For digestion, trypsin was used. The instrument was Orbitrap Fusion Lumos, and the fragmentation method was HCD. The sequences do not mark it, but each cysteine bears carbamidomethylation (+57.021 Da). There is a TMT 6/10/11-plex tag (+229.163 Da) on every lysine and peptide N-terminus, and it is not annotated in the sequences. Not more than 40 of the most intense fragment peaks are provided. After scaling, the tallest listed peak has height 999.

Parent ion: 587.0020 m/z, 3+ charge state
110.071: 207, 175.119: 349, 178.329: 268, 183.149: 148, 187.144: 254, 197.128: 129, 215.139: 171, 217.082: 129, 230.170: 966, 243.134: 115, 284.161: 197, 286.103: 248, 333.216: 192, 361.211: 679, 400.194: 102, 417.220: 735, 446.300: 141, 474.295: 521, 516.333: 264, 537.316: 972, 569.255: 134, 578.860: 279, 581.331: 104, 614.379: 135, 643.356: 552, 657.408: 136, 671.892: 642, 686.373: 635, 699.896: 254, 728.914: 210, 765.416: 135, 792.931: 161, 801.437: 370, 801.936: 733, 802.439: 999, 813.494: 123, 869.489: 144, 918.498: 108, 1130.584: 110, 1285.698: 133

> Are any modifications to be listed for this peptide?
Negative.

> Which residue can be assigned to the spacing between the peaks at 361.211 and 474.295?
The observed gap, 113.084, agrees with the residue mass of leucine or isoleucine (L/I), 113.084.

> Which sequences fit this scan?
MLPDLKADNQR - 0.99

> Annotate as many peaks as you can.
- 537.316: y7++
- 230.170: intact tag
- 417.220: y3
- 361.211: b1
- 671.892: b8++
- 686.373: b4
- 643.356: y9++
- 474.295: b2
- 175.119: y1
- 578.860: b6++
- 699.896: y10++
- 728.914: b9++
- 333.216: a1
- 869.489: int PDLKAD
- 446.300: a2
- 657.408: int DLKA
- 614.379: b7++
- 1285.698: y9
- 581.331: precursor-NH3+++
- 400.194: y3-NH3

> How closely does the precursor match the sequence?
m/z (calc) = 587.0027; error = -1.3 ppm.

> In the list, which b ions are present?
b1, b2, b4, b6, b7, b8 and b9.

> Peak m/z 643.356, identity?
You are looking at y9++ at m/z 643.356, which corresponds to the last 9 residues (PDLKADNQR), charge 2+.